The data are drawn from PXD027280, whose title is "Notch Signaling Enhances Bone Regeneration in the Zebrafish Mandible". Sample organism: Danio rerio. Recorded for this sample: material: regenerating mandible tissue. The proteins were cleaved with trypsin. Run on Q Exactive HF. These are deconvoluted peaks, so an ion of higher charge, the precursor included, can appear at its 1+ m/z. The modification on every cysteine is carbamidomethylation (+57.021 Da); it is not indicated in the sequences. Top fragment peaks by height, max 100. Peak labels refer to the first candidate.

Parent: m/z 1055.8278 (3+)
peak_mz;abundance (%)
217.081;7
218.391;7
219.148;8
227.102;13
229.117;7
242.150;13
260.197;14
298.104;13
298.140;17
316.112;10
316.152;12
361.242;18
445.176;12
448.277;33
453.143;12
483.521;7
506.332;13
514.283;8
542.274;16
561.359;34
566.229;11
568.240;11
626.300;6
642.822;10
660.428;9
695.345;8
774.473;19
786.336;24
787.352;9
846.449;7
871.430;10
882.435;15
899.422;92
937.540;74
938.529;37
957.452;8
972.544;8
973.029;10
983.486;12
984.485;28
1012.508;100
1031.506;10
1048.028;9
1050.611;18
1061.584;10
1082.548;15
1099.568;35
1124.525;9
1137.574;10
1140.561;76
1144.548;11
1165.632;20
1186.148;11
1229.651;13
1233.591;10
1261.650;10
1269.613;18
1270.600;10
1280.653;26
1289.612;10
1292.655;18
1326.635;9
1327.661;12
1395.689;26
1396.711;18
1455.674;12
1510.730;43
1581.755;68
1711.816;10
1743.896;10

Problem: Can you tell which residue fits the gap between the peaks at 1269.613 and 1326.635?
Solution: Observed difference: 57.022. Matching residue: glycine (G). Residue mass: 57.021.

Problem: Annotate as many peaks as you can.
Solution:
| m/z | ion |
|---|---|
| 260.197 | y2 +LK |
| 361.242 | y3 +T |
| 448.277 | y4 +S |
| 561.359 | y5 +L |
| 660.428 | y6 +V |
| 774.473 | y7 +N |
| 937.540 | y8 +Y |
| 1050.611 | y9 +I |
| 1165.632 | y10 +D |
| 1280.653 | y11 +D |
| 1395.689 | y12 +D |
| 1510.730 | y13 +D |
| 1581.755 | y14 +A |
| 542.274 | b5 |
| 786.336 | b7 +ED |
| 899.422 | b8 +L |
| 1012.508 | b9 +L |
| 1140.561 | b10 +Q |
| 1269.613 | b11 +E |
| 1326.635 | b12 +G |
| 1455.674 | b13 +E |
| 626.300 | b11-H2O²⁺ |
| 871.430 | a8 |
| 229.117 | int. VE |
| 242.150 | int. LQ |
| 298.104 | int. EGE-H2O |
| 298.140 | int. SVE-H2O |
| 316.112 | int. EGE |
| 316.152 | int. SVE |

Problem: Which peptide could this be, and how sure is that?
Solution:
1) FAHSVEDLLQEGEEADDDDIYNVLSTLK (confidence 99%)

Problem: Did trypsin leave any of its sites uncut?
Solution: None present.

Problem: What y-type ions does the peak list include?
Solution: y2, y3, y4, y5, y6, y7, y8, y9, y10, y11, y12, y13 and y14.

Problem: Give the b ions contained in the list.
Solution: b5, b7, b8, b9, b10, b11, b12 and b13.

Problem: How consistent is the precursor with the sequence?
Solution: Theory gives m/z 1055.8297; the error is then -1.8 ppm.